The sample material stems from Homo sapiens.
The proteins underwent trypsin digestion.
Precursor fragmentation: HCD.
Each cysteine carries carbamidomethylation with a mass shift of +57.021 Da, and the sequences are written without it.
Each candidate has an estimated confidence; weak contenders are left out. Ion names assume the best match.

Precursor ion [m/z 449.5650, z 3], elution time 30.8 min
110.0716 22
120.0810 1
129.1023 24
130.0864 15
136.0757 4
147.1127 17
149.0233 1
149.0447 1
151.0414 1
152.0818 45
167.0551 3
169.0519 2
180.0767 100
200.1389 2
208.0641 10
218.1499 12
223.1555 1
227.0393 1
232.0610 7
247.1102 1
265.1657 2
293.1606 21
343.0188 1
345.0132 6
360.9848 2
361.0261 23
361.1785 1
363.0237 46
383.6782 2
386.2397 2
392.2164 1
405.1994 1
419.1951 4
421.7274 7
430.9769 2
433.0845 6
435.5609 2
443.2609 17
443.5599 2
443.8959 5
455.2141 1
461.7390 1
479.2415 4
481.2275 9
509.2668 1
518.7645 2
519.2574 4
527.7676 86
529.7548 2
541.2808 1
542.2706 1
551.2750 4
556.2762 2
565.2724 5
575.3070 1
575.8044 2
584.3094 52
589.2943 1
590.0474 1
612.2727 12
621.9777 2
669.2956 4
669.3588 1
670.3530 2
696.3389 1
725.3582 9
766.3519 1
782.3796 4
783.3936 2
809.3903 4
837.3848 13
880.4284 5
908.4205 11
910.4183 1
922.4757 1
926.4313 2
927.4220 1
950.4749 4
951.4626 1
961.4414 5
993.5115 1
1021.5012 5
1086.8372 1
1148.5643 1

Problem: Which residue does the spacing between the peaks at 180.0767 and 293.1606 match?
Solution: Observed difference: 113.0839. Matching residue: leucine or isoleucine (L/I). Residue mass: 113.0841.

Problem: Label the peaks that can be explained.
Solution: [(147.1127, "y1 +K"), (218.1499, "y2 +A"), (386.2397, "y4 +PA"), (443.2609, "y5 +G"), (421.7274, "y8^2+ +RQD"), (479.2415, "y9^2+ +D"), (527.7676, "y10^2+ +P"), (584.3094, "y11^2+ +L"), (180.0767, "b1 +(+42.01)-H"), (293.1606, "b2 +L"), (961.4414, "b8"), (481.2275, "b8^2+"), (529.7548, "b9^2+ +P"), (565.2724, "b10^2+ +A"), (129.1023, "y1-H2O"), (130.0864, "y1-NH3"), (200.1389, "y2-H2O"), (518.7645, "y10-H2O^2+"), (519.2574, "y10-NH3^2+"), (575.3070, "y11-H2O^2+"), (152.0818, "a1"), (265.1657, "a2"), (443.5599, "parent-H2O^3+"), (612.2727, "internal PDRQD"), (669.2956, "internal PDRQDG"), (110.0716, "imm(H)")]

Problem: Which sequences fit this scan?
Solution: (+42.01)-HLPDRQDGPAAK (confidence 0.99)

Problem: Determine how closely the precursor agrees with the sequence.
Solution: The computed m/z is 449.5652; the error is therefore -0.5 ppm.

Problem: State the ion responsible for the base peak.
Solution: m/z 180.0767: b1, the first residue (H), charge 1+.